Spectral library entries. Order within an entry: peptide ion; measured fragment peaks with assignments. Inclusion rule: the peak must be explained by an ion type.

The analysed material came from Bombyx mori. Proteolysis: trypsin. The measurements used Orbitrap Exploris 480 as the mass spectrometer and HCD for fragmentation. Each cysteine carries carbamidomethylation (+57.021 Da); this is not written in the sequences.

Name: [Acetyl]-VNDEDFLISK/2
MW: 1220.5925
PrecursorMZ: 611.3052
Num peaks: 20
129.102 73 y1-H2O
130.087 38 y1-NH3
147.113 68 y1
216.136 17 y2-H2O
234.146 100 y2
238.120 25 b2-H2O
239.102 18 b2-NH3
256.129 33 b2
347.230 50 y3
360.105 28 internal DED
376.189 19 internal DFL
460.316 22 y4
507.171 23 internal DEDF
598.199 24 b5-NH3
607.385 22 y5
615.226 23 b5
722.409 27 y6
851.451 19 y7
966.487 46 y8
1080.526 24 y9
Posterior probability: 0.85

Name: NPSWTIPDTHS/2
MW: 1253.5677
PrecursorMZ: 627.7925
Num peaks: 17
159.092 18 immonium W
184.109 6 a2
195.076 11 b2-NH3
212.104 19 b2
225.099 4 y2-H2O
243.110 11 y2
271.141 100 a3
281.125 8 b3-H2O
282.108 5 b3-NH3
326.146 4 y3-H2O
344.158 12 y3
451.195 6 internal PDTH
538.226 9 y5-H2O
556.238 45 y5
669.321 7 y6
770.368 7 y7
956.450 4 y8
Posterior probability: 0.99

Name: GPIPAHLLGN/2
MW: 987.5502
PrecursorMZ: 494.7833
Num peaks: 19
110.072 24 immonium H
127.087 63 a2
133.061 11 y1
155.082 100 b2
173.056 7 y2-NH3
190.083 6 y2
223.155 3 internal HL-CO
240.171 9 a3
251.151 7 internal HL
268.166 5 b3
306.157 24 internal PAH
322.188 7 internal AHL
419.241 29 internal IPAH
532.326 20 internal PAHLL
553.311 8 y5
589.347 11 internal PAHLLG
704.378 8 y7-NH3
721.402 28 y7
834.490 3 y8
Posterior probability: 0.95